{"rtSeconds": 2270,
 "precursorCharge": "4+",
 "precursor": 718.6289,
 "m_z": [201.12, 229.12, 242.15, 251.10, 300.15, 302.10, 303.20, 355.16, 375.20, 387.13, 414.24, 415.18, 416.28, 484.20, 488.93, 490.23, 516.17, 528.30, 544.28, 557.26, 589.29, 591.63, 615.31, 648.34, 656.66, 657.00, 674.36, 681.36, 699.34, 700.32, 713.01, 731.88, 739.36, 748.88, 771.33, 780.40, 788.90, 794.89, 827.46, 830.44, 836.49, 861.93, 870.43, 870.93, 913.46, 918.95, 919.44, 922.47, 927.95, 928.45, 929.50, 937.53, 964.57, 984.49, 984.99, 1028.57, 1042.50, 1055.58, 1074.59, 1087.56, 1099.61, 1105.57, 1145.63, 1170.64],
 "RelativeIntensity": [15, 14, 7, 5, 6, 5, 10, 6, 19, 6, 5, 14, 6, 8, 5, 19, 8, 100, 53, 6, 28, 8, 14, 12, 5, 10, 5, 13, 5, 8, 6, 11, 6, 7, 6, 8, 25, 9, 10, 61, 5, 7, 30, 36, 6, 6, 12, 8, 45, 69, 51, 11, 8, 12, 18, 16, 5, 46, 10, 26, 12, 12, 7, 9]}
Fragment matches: 303.20: y3 | 416.28: y4 | 836.49: y8 | 937.53: y9 | 1074.59: y10 | 1145.63: y11 | 681.36: y13++ | 731.88: y14++ | 788.90: y15++ | 870.43: y16++ | 927.95: y17++ | 984.49: y18++ | 656.66: y18+++ | 648.34: b11++ | 713.01: b19+++ | 780.40: y15-NH3++ | 861.93: y16-NH3++ | 918.95: y17-H2O++ | 919.44: y17-NH3++ | 300.15: int ADI | 415.18: int ADID | 657.00: y18+++ 13C | 870.93: y16++ 13C | 928.45: y17++ 13C | 984.99: y18++ 13C
Assignment: PLHTLRADIDYNTSEAHTTYGVIGVK
Match probability: 45%
Alternative assignments: PLHTLRADIDYNTSEAHTTYGVLGVK - 45%
The sequence fits with Ile and with Leu.
Measured neutral mass: 2870.486 Da

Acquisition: Experimental condition: method: data-dependent acquisition. Digestion: trypsin. Note that fragmentation was by HCD.